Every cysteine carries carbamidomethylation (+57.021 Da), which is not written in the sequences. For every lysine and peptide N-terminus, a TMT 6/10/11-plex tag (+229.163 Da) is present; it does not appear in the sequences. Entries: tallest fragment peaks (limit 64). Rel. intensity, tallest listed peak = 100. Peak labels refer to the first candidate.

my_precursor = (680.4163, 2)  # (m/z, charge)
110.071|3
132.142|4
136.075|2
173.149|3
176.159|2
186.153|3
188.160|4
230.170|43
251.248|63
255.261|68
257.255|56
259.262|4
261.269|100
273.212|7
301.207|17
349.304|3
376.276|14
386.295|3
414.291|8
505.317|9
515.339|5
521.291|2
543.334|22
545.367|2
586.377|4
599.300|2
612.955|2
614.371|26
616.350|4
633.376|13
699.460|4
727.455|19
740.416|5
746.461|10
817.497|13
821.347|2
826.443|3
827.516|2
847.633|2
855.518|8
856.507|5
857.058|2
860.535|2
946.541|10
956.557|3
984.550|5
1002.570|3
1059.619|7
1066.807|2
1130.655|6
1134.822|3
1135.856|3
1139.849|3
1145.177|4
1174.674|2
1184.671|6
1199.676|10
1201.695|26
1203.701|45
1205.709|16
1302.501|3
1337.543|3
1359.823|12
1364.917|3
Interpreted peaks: 376.276 y1 | 505.317 y2 | 633.376 y3 | 746.461 y4 | 817.497 y5 | 946.541 y6 | 1059.619 y7 | 301.207 b1 | 414.291 b2 | 543.334 b3 | 614.371 b4 | 727.455 b5 | 855.518 b6 | 984.550 b7 | 616.350 y3-NH3 | 273.212 a1 | 386.295 a2 | 515.339 a3 | 586.377 a4 | 699.460 a5 | 827.516 a6 | 956.557 a7 | 1359.823 precursor | 230.170 intact tag
First choice: ALEALQEK
Est. probability: 99%
Modifications: only the fixed ones; Elemental formula: C55[13C]8H108N12[15N]2O18; Mass error: +0.4 ppm; Share of listed intensity explained: 36%; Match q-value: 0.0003; Order not fixed by the main ion series: none

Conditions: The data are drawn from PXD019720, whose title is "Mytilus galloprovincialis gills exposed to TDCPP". The material is from Mytilus galloprovincialis. Proteins were proteolysed with trypsin. Acquisition instrument: LTQ Orbitrap Elite.